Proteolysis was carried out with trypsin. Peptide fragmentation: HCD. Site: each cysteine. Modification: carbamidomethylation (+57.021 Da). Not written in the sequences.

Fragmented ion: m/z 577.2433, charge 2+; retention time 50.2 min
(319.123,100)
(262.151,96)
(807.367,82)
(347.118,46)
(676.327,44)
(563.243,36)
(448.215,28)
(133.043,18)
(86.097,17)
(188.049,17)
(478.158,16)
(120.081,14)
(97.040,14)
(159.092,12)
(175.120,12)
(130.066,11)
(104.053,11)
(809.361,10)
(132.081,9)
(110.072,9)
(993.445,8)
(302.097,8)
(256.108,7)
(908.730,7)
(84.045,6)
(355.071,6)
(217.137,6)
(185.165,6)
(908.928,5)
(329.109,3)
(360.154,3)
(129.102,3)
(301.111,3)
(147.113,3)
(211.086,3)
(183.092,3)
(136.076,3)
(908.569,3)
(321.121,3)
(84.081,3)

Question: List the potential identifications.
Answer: {"CWMIDADSR": 0.99}

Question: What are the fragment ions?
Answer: y_1 at 175.12; y_2 at 262.15; y_4 at 448.22; y_5 at 563.24; y_6 at 676.33; y_7 at 807.37; y_8 at 993.45; b_2 at 347.12; b_3 at 478.16; y_3-NH3 at 360.15; b_2-H2O at 329.11; a_1 at 133.04; a_2 at 319.12; internal DAD at 302.10; immonium L/I at 86.10; immonium M at 104.05; immonium W at 159.09

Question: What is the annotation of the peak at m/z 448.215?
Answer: The ion observed at m/z 448.215 is y_4. It represents the last 4 residues (ADSR), charge 1+.

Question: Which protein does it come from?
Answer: Epidermal growth factor receptor (EGFR, P00533), residues 950 to 958; number of other genes with the same peptide: 1.

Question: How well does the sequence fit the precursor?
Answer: With a calculated m/z of 577.2419, the error comes to +2.5 ppm.

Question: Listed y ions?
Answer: y1, y2, y4, y5, y6, y7 and y8.